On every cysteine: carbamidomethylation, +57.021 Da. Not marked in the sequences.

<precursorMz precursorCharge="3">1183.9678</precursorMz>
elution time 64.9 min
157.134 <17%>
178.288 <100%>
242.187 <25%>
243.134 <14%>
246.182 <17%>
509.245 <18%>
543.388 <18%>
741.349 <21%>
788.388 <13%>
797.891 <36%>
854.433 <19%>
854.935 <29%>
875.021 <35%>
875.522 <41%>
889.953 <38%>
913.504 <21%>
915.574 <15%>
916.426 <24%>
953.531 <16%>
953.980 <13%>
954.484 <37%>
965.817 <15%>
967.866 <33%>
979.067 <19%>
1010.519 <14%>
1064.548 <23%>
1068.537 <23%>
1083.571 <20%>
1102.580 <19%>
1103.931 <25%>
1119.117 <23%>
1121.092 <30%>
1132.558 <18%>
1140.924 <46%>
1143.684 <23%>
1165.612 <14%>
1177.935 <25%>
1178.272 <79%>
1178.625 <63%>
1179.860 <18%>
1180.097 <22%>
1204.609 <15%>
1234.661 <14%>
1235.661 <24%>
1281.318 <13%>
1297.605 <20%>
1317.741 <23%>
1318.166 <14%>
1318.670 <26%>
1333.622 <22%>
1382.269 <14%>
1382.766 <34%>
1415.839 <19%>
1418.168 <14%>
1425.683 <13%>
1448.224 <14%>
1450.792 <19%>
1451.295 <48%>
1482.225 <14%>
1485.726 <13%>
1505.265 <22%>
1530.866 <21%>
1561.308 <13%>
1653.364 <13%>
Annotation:
b2	243.134
y2	246.182
y5	543.388
b12^2+	741.349
b13^2+	797.891
b14^2+	854.433
b14^2+ isotope	854.935
b15^2+	889.953
y17-NH3^2+	913.504
y8	915.574
b7	916.426
b16^2+	953.980
b17^2+	1010.519
y10	1143.684
y24^2+	1317.741
b23^2+	1318.166
b23^2+ isotope	1318.670
y25^2+	1382.269
y25^2+ isotope	1382.766
y13	1415.839
y26^2+	1450.792
y26^2+ isotope	1451.295
y14	1530.866
Candidate: LEMYLHEAQTHQLLAQLDSGKLDCVILALVK, probability 99%
PTMs: only the fixed ones | Molecular formula: C158H261N41O47S2 | Error: +2.3 ppm | Cleavages seen: 15 of 30 | Protein's organism: Escherichia coli | Precursor neutral mass: 3548.882 Da | Order not shown by the fragments: L1-E2, M3-L5, A8-Q12, S19-K21, L22-D23, C24-I26, L27-L29, V30-K31

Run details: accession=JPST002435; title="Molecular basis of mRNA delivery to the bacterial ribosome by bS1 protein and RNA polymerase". The sample was taken from Escherichia coli. Experimental condition: fraction: peptide SEC fraction 5. Protein digestion was performed with trypsin. Instrument: Orbitrap Fusion Lumos, HCD.